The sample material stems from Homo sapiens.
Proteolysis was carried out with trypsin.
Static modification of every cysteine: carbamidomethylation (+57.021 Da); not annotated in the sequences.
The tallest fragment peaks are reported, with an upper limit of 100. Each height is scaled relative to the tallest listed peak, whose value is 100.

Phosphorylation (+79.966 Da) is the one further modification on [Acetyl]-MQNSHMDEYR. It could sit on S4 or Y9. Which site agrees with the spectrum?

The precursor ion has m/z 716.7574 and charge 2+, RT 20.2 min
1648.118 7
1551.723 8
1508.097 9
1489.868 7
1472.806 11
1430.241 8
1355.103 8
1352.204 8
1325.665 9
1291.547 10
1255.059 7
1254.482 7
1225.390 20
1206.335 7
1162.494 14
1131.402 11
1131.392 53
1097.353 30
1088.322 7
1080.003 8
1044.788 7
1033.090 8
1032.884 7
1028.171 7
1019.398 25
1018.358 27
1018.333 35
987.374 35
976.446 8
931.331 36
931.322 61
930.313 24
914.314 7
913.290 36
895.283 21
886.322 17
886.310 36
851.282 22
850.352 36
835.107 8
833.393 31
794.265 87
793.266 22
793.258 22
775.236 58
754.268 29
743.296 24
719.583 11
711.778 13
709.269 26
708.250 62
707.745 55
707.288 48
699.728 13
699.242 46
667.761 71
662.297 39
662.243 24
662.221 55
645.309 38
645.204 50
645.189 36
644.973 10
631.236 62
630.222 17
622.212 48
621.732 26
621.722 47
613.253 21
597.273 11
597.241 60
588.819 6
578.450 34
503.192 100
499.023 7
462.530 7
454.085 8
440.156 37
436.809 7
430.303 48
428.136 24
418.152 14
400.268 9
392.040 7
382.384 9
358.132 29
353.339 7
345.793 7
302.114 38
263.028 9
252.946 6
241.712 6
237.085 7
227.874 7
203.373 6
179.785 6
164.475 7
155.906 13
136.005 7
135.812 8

Looking at b4 at 503.192, y4 at 662.221 and y6 at 930.313, the match is with Y9, not with S4. The position is Y9, as in [Acetyl]-MQNSHMDEY[Phospho]R.

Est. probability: 0.99
Peak labels:
- b4, 503.192
- p-H3PO4(2+), 667.761
- p-NH3(2+), 708.250
- y5-H2O, 775.236
- p-H2O(2+), 707.745
- y4, 662.221
- y8, 1131.392
- y9-NH3(2+), 621.722
- b2, 302.114
- y6-NH3, 913.290
- y4-NH3, 645.189
- b6-NH3, 754.268
- y6, 930.313
- y5, 793.258
- y9(2+), 630.222
- b7, 886.322
- y2, 418.152